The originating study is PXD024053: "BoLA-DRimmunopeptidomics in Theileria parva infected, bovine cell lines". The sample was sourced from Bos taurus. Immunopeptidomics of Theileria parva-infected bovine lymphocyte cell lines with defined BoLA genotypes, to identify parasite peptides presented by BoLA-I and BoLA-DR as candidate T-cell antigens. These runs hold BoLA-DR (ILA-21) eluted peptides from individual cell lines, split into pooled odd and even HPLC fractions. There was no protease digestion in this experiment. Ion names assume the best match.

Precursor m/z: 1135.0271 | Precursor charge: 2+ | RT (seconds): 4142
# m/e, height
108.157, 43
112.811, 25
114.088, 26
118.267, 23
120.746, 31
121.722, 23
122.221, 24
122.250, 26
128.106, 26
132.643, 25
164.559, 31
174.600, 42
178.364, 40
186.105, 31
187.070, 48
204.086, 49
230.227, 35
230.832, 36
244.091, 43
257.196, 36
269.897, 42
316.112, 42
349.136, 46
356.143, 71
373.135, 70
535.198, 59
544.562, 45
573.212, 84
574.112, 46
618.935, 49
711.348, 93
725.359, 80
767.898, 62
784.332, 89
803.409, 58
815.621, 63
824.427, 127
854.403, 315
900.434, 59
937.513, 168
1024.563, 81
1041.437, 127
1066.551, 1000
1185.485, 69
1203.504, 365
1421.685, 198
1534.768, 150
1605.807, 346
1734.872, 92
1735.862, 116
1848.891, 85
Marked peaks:
349.136,y4
535.198,y6 +DA
1203.504,y12
725.359,b6
824.427,b7 +V
937.513,b8 +L
1066.551,b9 +E
1421.685,b12 +PEE
711.348,b12++
1534.768,b13 +L
767.898,b13++
1605.807,b14 +A
803.409,b14++
1734.872,b15 +E
1185.485,y12-H2O
187.070,DA internal
244.091,DAG internal
316.112,AED internal
356.143,EPE internal
373.135,EDAG internal
1735.862,b15 13C
Call: LVPHYDVLEPEELAEDAGEGS
Confidence in the match: 90%
Other possibilities: none close
Modified residues: none | Monoisotopic mass: 2268.0434 Da | Error: -1.6 ppm | Protein match: Poly [ADP-ribose] polymerase (PARP10, F1MRP9) | Taxon: Bos taurus